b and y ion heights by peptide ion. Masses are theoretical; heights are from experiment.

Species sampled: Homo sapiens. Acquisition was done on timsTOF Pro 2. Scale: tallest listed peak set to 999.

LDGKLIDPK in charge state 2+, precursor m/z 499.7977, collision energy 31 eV
244.166 985 y2
359.193 699 y3
414.235 671 b4
527.319 168 b5
585.361 475 y5
640.403 636 b6
713.456 545 y6
755.430 510 b7
770.477 782 y7
852.483 999 b8
885.504 545 y8

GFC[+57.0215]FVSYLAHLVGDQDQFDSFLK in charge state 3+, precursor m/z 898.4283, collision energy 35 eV
365.128 906 b3
494.297 644 y4
512.196 520 b4
564.272 355 y9^2
591.774 664 b10^2
609.324 463 y5
611.265 309 b5
648.316 433 b11^2
650.296 566 y11^2
697.850 268 b12^2
698.297 510 b6
699.830 386 y12^2
756.393 417 y6
783.874 726 b14^2
824.902 664 y14^2
860.420 999 y15^2
884.451 263 y7
916.963 427 y16^2
974.444 530 b8
998.494 340 y17^2
999.478 458 y8
1042.010 983 y18^2
1045.481 366 b9
1091.544 741 y19^2
1100.494 417 b19^2
1127.537 489 y9
1165.079 376 y20^2
1245.094 366 y21^2
1295.624 237 b11
1299.585 458 y11
1398.654 283 y12

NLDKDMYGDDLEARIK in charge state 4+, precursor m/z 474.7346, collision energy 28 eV
244.171 121 y4^2
308.692 27 y5^2
343.161 282 b3
359.165 240 b6^2
365.235 325 y6^2
416.298 185 y3
422.748 82 y7^2
471.256 571 b4
480.261 404 y8^2
487.335 571 y4
508.772 510 y9^2
586.283 267 b5
590.304 370 y10^2
616.378 999 y5
655.824 431 y11^2
713.338 307 y12^2
717.324 571 b6
729.462 231 y6
777.385 316 y13^2
844.489 85 y7
875.409 149 b15^2
1016.537 313 y9
1310.641 161 y11

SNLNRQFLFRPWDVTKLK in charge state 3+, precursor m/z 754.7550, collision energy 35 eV
260.197 552 y2
388.292 365 y3
445.261 556 y7^2
585.310 278 b5
588.408 625 y5
638.849 525 b10^2
645.372 473 y10^2
687.375 591 b11^2
703.435 256 y6
780.415 660 b12^2
837.929 639 b13^2
839.477 465 y13^2
860.437 304 b7
887.463 734 b14^2
889.514 204 y7
937.987 999 b15^2
973.521 421 b8
974.549 352 y15^2
986.567 269 y8
1002.034 439 b16^2
1058.576 760 b17^2
1120.590 348 b9

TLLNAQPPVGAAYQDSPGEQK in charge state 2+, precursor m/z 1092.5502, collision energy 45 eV
442.266 999 b4
558.288 979 y5
641.362 494 b6
1193.543 686 y11
1250.565 484 y12
1543.739 646 y15

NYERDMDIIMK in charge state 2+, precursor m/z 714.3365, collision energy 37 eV
278.153 549 y2
391.237 649 y3
504.321 999 y4
563.257 512 b4
678.284 549 b5
750.389 468 y6
865.416 237 y7
924.352 312 b7
1037.436 443 b8
1150.520 381 b9
1150.559 287 y9
1281.560 293 b10

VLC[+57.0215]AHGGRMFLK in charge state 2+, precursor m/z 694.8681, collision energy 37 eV
260.197 944 y2
373.190 999 b3
407.265 660 y3
444.228 257 b4
538.306 596 y4
581.286 788 b5
638.308 861 b6
695.329 403 b7
751.428 467 y6
808.450 752 y7
851.430 687 b8
945.509 706 y8
1016.546 458 y9
1129.539 339 b10
1176.577 467 y10

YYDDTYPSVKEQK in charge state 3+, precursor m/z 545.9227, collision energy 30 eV
327.134 401 b2
408.235 441 y7^2
489.766 132 y8^2
532.309 695 y4
557.188 355 b4
597.804 421 y10^2
631.377 325 y5
655.317 700 y11^2
658.235 254 b5
718.409 999 y6
815.462 472 y7
978.525 390 y8
1079.573 233 y9

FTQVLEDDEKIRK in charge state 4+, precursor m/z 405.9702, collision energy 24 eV
303.214 598 y2
394.735 872 y6^2
416.298 387 y3
452.248 732 y7^2
476.250 485 b4
516.770 999 y8^2
544.393 535 y4
589.334 654 b5
603.288 570 b10^2
673.436 338 y5
788.462 295 y6
903.489 535 y7

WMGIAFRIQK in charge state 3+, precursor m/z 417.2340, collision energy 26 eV
381.735 898 y6^2
388.255 927 y3
466.787 999 y8^2
532.308 572 y9^2
544.357 543 y4
691.425 782 y5
762.462 890 y6
862.439 652 b7
875.546 275 y7
932.568 326 y8
1103.582 65 b9